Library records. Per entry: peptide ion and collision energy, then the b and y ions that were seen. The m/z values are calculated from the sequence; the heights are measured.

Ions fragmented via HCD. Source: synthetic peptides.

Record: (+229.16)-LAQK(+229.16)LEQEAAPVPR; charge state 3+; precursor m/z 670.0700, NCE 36
175.119:111(y_1+) 272.172:185(y_2+) 343.254:222(b_1+) 414.291:111(b_2+) 450.308:259(b_4++) 468.293:222(y_4+) 506.850:222(b_5++) 539.330:111(y_5+)
542.350:74(b_3+) 571.371:518(b_6++) 610.367:296(y_6+) 635.400:222(b_7++) 699.922:629(b_8++) 733.930:111(y_11++) 735.440:555(b_9++) 739.410:148(y_7+)
770.959:999(b_10++) 797.959:148(y_12++) 819.485:111(b_11++) 833.478:518(y_13++) 867.468:222(y_8+) 869.019:185(b_12++) 917.546:111(b_13++) 996.511:148(y_9+)
1109.595:148(y_10+) 1469.873:37(b_9+)

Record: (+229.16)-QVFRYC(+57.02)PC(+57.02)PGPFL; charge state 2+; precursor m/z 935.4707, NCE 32
279.170:150(y_2+) 358.229:420(b_1+) 376.223:450(y_3+) 433.245:120(y_4+) 457.297:240(b_2+) 530.297:999(y_5+) 542.284:140(b_6++) 590.810:40(b_7++)
604.366:70(b_3+) 670.826:430(b_8++) 690.328:50(y_6+) 719.352:100(b_9++) 747.863:500(b_10++) 760.467:60(b_4+) 787.381:130(y_7+) 796.389:110(b_11++)
869.923:310(b_12++) 923.530:70(b_5+) 1083.561:140(b_6+) 1266.576:40(y_10+) 1340.644:190(b_8+) 1413.644:60(y_11+) 1494.718:70(b_10+) 1512.713:70(y_12+)

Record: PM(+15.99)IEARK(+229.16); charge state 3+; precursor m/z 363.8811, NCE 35
245.095:187(b_2+) 266.692:21(y_2++) 302.211:999(y_3++) 358.180:42(b_3+) 366.732:229(y_4++) 376.276:354(y_1+) 423.274:791(y_5++) 496.792:166(y_6++)
732.457:21(y_4+)